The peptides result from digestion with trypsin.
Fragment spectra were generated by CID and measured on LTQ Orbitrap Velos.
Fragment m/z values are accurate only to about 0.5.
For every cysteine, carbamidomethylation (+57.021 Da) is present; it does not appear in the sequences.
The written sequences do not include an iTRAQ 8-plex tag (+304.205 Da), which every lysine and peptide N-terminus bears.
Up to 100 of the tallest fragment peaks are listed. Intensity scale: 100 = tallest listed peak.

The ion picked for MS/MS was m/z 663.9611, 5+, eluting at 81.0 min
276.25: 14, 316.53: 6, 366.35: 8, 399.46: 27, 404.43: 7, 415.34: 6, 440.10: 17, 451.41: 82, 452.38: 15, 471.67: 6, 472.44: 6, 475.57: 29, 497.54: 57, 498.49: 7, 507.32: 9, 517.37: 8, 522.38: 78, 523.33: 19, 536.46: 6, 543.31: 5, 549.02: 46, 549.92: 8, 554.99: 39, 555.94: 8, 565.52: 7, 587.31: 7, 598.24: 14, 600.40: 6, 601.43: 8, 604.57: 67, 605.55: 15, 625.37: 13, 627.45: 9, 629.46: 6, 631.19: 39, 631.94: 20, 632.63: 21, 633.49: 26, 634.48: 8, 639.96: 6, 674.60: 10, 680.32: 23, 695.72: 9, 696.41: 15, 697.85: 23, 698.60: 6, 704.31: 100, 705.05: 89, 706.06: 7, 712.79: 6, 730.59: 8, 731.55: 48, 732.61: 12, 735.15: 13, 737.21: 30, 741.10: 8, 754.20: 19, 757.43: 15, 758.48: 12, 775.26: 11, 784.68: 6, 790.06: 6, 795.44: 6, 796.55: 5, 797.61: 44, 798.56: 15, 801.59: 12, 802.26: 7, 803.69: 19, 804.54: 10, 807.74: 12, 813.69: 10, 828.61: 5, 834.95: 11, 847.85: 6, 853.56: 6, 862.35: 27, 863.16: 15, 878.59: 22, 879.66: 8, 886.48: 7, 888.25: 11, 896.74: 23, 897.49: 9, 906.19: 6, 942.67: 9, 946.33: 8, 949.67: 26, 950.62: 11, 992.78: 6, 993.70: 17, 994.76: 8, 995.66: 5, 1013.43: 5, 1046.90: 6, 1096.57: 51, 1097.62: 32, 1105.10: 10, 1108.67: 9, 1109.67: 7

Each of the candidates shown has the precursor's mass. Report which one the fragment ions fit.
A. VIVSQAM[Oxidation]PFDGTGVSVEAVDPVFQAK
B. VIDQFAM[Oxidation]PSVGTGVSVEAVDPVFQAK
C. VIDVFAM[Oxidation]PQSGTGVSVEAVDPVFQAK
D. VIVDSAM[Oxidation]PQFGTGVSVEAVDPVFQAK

C, peptide VIDVFAM[Oxidation]PQSGTGVSVEAVDPVFQAK. A count of matched b and y ions gives 15 for A, 17 for B, 20 for C and 16 for D.

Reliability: high
Ion assignments: y4^2+ (399.46), b1 (404.43), y1 (451.41), y1 isotope (452.38), y6^2+ (497.54), b2 (517.37), y2 (522.38), y2 isotope (523.33), y7^2+ (554.99), a3 or y8^2+ (604.57), b3 or y3-H2O (632.63), y3-NH3 (633.49), y3-NH3 isotope (634.48), b4 (731.55), b4 isotope (732.61), y11^2+ (754.20), y4 (797.61), y4 isotope (798.56), b13-H2O^2+ (803.69), b14^2+ (862.35), b5 (878.59), y5 or b15-H2O^2+ (896.74), b6 (949.67), b6 isotope (950.62), y6 (993.70), y6 isotope (994.76), b7 (1096.57), b7 isotope (1097.62), y7 (1108.67), y7 isotope (1109.67)